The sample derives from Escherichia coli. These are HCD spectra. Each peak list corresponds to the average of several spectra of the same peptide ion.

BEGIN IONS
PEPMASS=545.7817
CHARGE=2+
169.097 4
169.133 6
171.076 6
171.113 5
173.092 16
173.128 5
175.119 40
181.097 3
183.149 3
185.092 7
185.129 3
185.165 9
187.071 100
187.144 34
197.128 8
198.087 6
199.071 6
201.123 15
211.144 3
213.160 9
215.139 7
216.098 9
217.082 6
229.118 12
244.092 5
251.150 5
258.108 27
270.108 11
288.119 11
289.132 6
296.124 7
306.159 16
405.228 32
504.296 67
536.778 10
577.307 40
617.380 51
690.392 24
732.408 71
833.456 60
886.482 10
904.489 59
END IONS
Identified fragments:
y1 +R 175.119
y2 +M 306.159
y3 +V 405.228
y4 +V 504.296
y5 +I 617.380
y6 +D 732.408
y7 +T 833.456
y8 +A 904.489
b2 +GE 187.071
b3 +A 258.108
y2-NH3 289.132
y8-H2O 886.482
p-H2O^2 536.778
int AT 173.092
int IV-CO 185.165
int TD-H2O 199.071
int DI-CO 201.123
int IV 213.160
int TD 217.082
int DI 229.118
int ATD-H2O 270.108
int ATD 288.119
Interpretation: GEATDIVVMR
Confidence in the match: 0.99
Mods: none | Elemental formula: C45H79N13O16S | Theoretical neutral mass: 1089.5488 Da | Bond coverage: 8 of 9 | Residues whose order the peaks leave open: G1-E2